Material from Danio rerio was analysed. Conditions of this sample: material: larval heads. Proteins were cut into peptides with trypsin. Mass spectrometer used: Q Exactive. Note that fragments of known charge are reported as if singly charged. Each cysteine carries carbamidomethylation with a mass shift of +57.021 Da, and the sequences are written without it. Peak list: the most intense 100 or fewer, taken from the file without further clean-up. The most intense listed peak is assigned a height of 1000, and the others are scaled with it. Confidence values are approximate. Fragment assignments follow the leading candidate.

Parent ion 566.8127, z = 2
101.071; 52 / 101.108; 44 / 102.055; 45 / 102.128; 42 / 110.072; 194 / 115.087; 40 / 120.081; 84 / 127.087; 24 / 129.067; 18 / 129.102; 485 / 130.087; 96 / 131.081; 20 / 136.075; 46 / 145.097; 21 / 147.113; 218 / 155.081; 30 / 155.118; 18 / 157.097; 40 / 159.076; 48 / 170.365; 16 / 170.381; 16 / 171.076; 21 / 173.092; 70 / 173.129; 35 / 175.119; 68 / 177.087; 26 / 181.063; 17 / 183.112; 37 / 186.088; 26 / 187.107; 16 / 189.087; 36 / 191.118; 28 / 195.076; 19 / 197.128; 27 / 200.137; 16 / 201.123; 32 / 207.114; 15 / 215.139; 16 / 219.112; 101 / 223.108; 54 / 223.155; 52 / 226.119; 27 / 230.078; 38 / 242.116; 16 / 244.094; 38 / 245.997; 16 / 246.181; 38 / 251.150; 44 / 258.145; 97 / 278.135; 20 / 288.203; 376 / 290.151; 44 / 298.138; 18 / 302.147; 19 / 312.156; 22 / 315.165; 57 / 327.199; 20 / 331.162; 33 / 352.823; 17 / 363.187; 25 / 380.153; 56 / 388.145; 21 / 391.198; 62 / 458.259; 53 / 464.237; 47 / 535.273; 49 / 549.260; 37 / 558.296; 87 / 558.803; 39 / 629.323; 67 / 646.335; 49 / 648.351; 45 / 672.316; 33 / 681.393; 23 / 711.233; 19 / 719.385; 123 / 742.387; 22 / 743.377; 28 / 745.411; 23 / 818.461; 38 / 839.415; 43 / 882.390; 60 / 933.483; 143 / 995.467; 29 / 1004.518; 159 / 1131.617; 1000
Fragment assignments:
147.11,y1
363.19,y3
464.24,y4
535.27,y5
648.35,y6
719.39,y7
818.46,y8
933.48,y9
1004.52,y10
200.14,b2
315.17,b3
129.10,y1-H2O
130.09,y1-NH3
258.15,y2-H2O
183.11,b2-NH3
298.14,b3-NH3
101.11,a1
558.30,precursor-NH3++
102.06,E immonium
Candidate: KADVALATSEK
P(correct): 99%
Molecular formula: C48H85N13O18
Calculated monoisotopic mass: 1131.6136 Da
Bond coverage: 9 of 10
Taxon: Danio rerio
Neutral mass: 1131.611 Da
Order not fixed by the main ion series: S9-E10